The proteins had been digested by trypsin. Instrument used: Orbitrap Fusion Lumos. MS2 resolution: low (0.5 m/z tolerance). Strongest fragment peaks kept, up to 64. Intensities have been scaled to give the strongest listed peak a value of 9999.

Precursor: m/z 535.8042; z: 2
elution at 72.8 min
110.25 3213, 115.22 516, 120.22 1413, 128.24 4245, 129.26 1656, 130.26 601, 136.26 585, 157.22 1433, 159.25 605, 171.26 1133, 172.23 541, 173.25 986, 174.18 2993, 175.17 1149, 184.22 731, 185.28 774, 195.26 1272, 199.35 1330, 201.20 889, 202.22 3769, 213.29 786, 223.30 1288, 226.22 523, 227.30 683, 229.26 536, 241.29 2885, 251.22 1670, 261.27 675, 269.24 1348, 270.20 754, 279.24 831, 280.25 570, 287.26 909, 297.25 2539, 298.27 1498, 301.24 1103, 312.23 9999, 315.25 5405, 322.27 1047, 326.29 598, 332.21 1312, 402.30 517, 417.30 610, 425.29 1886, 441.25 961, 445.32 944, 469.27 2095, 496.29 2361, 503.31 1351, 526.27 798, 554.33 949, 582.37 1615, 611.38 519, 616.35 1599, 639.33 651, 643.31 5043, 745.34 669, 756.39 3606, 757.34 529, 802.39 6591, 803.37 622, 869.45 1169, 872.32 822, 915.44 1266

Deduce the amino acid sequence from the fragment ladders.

The precursor, m/z 535.8042 with charge state 2+, has neutral mass 1069.594 Da.

Here is the y series, read from the C-terminus and starting from water plus a proton (19.018):
y? 175.17: +156.15 = a gap consistent with R, or G + V
y? 312.23: +137.06 = H
y? 425.29: +113.06 = L/I
y? 496.29: +71.00 = A
y? 643.31: +147.02 = F
y? 756.39: +113.08 = L/I
y? 869.45: +113.06 = L/I
Last y ion to whole peptide (MH+): 201.15 = a gap consistent with N + S

b ions in order from the N-terminus, measured from a proton (1.007):
b2 202.22: +201.21 = a gap consistent with N + S
b3 315.25: +113.03 = L/I

Reading, N- to C-terminus: [201.21 Da]LLFALH[156.15 Da] (unresolved stretches are given as masses). Mass does not tell L from I, so L stands for either.

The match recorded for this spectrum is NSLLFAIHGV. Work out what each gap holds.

- NS: calculated 201.075, observed 201.21
- GV: calculated 156.090, observed 156.15
The whole peptide comes to 1069.592 Da, against 1069.594 measured.

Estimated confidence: 99%
Assigned peaks: 110.25 = imm H; 120.22 = imm F; 157.22 = y2-H2O; 174.18 = a2; 175.17 = y2; 184.22 = b2-H2O; 202.22 = b2; 287.26 = a3; 297.25 = b3-H2O; 312.23 = y3; 315.25 = b3; 322.27 = y6 2+; 425.29 = y4; 496.29 = y5; 643.31 = y6; 756.39 = y7; 757.34 = y7 isotope; 869.45 = y8